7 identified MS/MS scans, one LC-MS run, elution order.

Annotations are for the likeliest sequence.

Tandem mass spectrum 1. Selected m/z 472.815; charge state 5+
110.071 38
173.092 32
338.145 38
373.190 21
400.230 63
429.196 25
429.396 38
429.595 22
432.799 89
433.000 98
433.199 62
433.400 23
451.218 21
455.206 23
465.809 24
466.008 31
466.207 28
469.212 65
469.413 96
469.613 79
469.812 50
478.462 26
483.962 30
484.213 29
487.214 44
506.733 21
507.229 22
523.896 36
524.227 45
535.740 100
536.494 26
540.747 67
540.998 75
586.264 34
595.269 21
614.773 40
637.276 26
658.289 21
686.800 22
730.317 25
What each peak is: 110.071 -> immonium H | 173.092 -> a2 | 338.145 -> b3 | 400.230 -> y3 | 432.799 -> y19^5 | 433.000 -> y19^5 13C | 433.199 -> y19^5 13C2 | 433.400 -> y19^5 13C3 | 451.218 -> b8++ | 469.212 -> prec-H2O^5 | 469.413 -> prec-NH3^5 | 469.613 -> prec-NH3^5 13C | 469.812 -> prec-NH3^5 13C2 | 487.214 -> y13+++ | 507.229 -> y7++ | 535.740 -> y8++ | 586.264 -> y9++ | 595.269 -> b12++ | 614.773 -> y10++ | 637.276 -> y17+++ | 658.289 -> y11++ | 686.800 -> y12++ | 730.317 -> y13++
Best match: AEHLGQHQSGSGTGC(cam)RHC(cam)PQR
ID confidence: 99%
Alternative assignments: nothing close

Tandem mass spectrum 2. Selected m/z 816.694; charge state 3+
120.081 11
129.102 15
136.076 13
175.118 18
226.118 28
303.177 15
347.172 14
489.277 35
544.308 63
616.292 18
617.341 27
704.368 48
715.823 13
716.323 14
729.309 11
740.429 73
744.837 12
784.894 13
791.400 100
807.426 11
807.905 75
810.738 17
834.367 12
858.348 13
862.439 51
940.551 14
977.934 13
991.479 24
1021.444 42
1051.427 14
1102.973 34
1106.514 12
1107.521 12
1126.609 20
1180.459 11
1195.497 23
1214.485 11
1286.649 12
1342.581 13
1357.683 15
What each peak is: 120.081 -> immonium F | 136.076 -> immonium Y | 175.118 -> y1 | 226.118 -> b3-H2O | 303.177 -> y2 | 489.277 -> y4 | 617.341 -> y5 | 704.368 -> y6 | 729.309 -> b12++ | 791.400 -> y7 | 862.439 -> y8 | 977.934 -> y16++ | 991.479 -> y9 | 1021.444 -> y17++ | 1102.973 -> y18++ | 1106.514 -> y10 | 1107.521 -> y10 13C | 1195.497 -> b10 | 1342.581 -> b11
Best match: GSVYSWRDDEFDEASSQSVQR
ID confidence: 99%
Alternative assignments: nothing close

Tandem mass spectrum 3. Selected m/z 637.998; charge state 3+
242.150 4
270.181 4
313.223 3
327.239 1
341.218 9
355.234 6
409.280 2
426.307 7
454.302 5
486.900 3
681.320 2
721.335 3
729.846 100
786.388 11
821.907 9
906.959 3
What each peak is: 242.150 -> int(GLA) | 270.181 -> b3 | 313.223 -> a4 | 341.218 -> b4 | 355.234 -> int(GLAL) | 426.307 -> a5 | 454.302 -> b5 | 681.320 -> y14++ | 721.335 -> y15-NH3++ | 729.846 -> y15++ | 786.388 -> y16++ | 821.907 -> y17++ | 906.959 -> y19++
Best match: VGLALPGGRLGC(cam)GEAGSANR
ID confidence: 90%
Alternative assignments: nothing close

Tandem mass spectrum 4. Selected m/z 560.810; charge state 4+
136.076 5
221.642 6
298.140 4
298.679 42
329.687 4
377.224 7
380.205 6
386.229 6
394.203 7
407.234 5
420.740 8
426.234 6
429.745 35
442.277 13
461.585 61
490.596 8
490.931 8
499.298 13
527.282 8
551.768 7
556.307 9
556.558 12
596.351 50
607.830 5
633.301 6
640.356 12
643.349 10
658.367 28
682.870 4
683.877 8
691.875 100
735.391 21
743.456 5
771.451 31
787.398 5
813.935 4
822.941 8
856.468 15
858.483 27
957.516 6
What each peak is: 136.076 -> immonium Y | 221.642 -> y4++ | 298.140 -> int(PAE) | 298.679 -> y6++ | 329.687 -> b6++ | 377.224 -> b7-H2O++ | 386.229 -> b7++ | 420.740 -> b8-H2O++ | 426.234 -> int(PAEK) | 429.745 -> b8++ | 442.277 -> y4 | 461.585 -> y13+++ | 490.596 -> y14+++ | 490.931 -> y14+++ 13C | 499.298 -> y5 | 527.282 -> int(PAEKT) | 556.307 -> prec-H2O++++ | 556.558 -> prec-NH3++++ | 596.351 -> y6 | 607.830 -> y11++ | 640.356 -> b6-H2O | 643.349 -> y12++ | 658.367 -> b6 | 682.870 -> y13-H2O++ | 683.877 -> b13-H2O++ | 691.875 -> y13++ | 735.391 -> y14++ | 743.456 -> a7 | 771.451 -> b7 | 813.935 -> b15-H2O++ | 822.941 -> b15++ | 856.468 -> y8 | 858.483 -> b8 | 957.516 -> y9
Best match: RPLFGSLSPAEKTPYPGPGLR
ID confidence: 99%
Alternative assignments: nothing close

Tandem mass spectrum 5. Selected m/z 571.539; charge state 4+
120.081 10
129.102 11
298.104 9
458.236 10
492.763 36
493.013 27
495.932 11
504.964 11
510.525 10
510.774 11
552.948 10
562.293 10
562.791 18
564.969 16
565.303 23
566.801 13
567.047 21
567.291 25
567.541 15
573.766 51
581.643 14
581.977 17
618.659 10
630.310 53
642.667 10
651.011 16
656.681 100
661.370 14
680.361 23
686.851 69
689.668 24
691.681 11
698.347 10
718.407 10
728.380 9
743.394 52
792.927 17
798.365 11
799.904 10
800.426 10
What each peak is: 120.081 -> immonium F | 129.102 -> y1-H2O | 298.104 -> b3-H2O | 458.236 -> y12+++ | 492.763 -> y18++++ | 493.013 -> y18++++ 13C | 495.932 -> y13+++ | 510.525 -> y19++++ | 510.774 -> y19++++ 13C | 562.293 -> y5 | 573.766 -> y10++ | 581.643 -> y16+++ | 581.977 -> y16+++ 13C | 630.310 -> y11++ | 656.681 -> y18+++ | 680.361 -> y19+++ | 686.851 -> y12++ | 743.394 -> y13++ | 792.927 -> y14++ | 798.365 -> b8
Best match: EDAPQGTVILLFNAHDRDSGK
ID confidence: 90%
Alternative assignments: nothing close

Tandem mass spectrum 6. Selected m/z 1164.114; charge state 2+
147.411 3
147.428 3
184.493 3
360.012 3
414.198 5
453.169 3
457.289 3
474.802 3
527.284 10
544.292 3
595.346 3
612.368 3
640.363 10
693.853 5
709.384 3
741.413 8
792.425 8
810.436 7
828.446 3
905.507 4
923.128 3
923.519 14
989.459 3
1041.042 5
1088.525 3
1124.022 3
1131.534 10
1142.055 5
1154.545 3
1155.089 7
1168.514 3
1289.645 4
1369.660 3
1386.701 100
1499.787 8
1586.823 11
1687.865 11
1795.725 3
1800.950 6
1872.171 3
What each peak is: 414.198 -> b4 | 457.289 -> y4 | 527.284 -> b5 | 612.368 -> a6 | 640.363 -> b6 | 693.853 -> y12++ | 741.413 -> b7 | 810.436 -> b8-H2O | 828.446 -> b8 | 923.519 -> b9-H2O | 1289.645 -> y11 | 1386.701 -> y12 | 1499.787 -> y13 | 1586.823 -> y14 | 1687.865 -> y15 | 1800.950 -> y16
Best match: NEVALLTSLPPNYEISEGKPR
ID confidence: 90%
Alternative assignments: nothing close

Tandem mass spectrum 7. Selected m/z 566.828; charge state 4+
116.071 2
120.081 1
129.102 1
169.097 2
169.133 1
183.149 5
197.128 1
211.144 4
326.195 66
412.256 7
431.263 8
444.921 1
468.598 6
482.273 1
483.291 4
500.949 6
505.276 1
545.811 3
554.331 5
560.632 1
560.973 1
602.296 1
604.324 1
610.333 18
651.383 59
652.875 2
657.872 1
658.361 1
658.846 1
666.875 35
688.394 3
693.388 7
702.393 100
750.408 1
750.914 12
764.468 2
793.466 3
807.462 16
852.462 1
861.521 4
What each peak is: 129.102 -> y1-H2O | 169.097 -> int(AP) | 183.149 -> int(PL-CO) | 211.144 -> int(PL) | 326.195 -> y7++ | 412.256 -> y4 | 431.263 -> y9++ | 444.921 -> b11+++ | 468.598 -> b12+++ | 483.291 -> y5 | 500.949 -> b13+++ | 505.276 -> int(PAAPPA) | 545.811 -> b9++ | 554.331 -> y6 | 610.333 -> b10++ | 651.383 -> y7 | 657.872 -> b11-H2O++ | 658.361 -> b11-NH3++ | 666.875 -> b11++ | 693.388 -> b12-H2O++ | 702.393 -> b12++ | 750.914 -> b13++ | 764.468 -> y8 | 807.462 -> b14++ | 861.521 -> y9
Best match: WLVRHGELVELAPLPAAPPAK
ID confidence: 90%
Alternative assignments: nothing close

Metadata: Conditions of this sample: run type: standard. Precursor fragmentation: HCD. Origin: chemical peptide synthesis.